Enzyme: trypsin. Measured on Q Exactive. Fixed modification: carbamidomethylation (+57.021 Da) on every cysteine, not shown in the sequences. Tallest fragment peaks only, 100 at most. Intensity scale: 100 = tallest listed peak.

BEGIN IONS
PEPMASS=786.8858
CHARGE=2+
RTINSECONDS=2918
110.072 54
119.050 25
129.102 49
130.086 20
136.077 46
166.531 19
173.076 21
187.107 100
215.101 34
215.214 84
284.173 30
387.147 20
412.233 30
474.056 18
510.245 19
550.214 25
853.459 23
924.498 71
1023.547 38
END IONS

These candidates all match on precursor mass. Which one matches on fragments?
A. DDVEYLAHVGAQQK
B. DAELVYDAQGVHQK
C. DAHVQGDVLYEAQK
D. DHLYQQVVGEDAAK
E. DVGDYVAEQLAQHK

DVGDYVAEQLAQHK, listed as E. Matching b and y ions: 0 for A, 1 for B, 0 for C, 0 for D and 8 for E.

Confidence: confident
Peaks accounted for: 187.11 is a2; 924.50 is y8; 110.07 is imm. H; 129.10 is y1-H2O; 136.08 is imm. Y; 1023.55 is y9; 215.10 is b2; 412.23 is y3; 284.17 is y2; 550.21 is b5; 853.46 is y7; 130.09 is y1-NH3; 387.15 is b4